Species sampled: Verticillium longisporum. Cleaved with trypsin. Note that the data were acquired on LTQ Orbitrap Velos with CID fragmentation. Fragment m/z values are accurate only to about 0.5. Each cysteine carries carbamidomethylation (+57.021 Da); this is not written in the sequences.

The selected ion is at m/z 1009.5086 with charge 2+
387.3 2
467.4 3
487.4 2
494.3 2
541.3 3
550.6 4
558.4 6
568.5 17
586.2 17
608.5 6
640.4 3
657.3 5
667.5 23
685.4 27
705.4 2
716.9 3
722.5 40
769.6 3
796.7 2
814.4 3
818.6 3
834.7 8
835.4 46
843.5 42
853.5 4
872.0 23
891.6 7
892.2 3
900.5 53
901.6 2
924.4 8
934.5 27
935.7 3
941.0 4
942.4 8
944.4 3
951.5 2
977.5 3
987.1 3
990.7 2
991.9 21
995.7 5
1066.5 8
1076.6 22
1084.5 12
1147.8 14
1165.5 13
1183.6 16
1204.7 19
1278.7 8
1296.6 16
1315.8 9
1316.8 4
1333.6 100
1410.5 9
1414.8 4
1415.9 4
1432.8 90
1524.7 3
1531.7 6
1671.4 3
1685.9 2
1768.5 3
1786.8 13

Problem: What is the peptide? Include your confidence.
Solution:
1) FAGGPGVVEGAAAVINNFDGR (firm)

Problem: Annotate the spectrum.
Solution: 1333.6: y13 | 1432.8: y14 | 900.5: y19++ | 835.4: y7 | 843.5: y17++ | 722.5: y6 | 934.5: y8 | 685.4: b8 | 872.0: y18++ | 667.5: y13++ or b8-H2O | 1076.6: y10 | 1204.7: y12 | 586.2: b7 | 568.5: b7-H2O | 1183.6: b14 | 1296.6: b15 | 1147.8: y11 | 1786.8: b19 | 1165.5: b14-H2O | 1084.5: b13 | 1315.8: y13-H2O | 1410.5: b16 | 1066.5: b13-H2O | 834.7: y17-H2O++ | 1278.7: b15-H2O | 924.4: b11-H2O | 942.4: b11 | 558.4: a7 | 1531.7: y15 | 608.5: y5 | 657.3: a8 | 995.7: b12-H2O | 1414.8: y14-H2O | 1415.9: y14-H2O 13C | 853.5: b10-H2O | 1316.8: y13-H2O 13C | 814.4: b9 | 716.9: y14++ | 1524.7: b17 | 494.3: y4 | 1685.9: y17 | 487.4: b6 | 705.4: y6-NH3

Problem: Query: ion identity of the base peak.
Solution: m/z 1333.6: y13, the last 13 residues (EGAAAVINNFDGR), charge 1+.

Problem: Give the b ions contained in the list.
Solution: b6, b7, b8, b9, b11, b13, b14, b15, b16, b17 and b19.

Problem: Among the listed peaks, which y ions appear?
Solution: y4, y5, y6, y7, y8, y10, y11, y12, y13, y14, y15, y17, y18 and y19.

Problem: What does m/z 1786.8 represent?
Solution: m/z 1786.8 is b19: the first 19 residues (FAGGPGVVEGAAAVINNFD), charge 1+.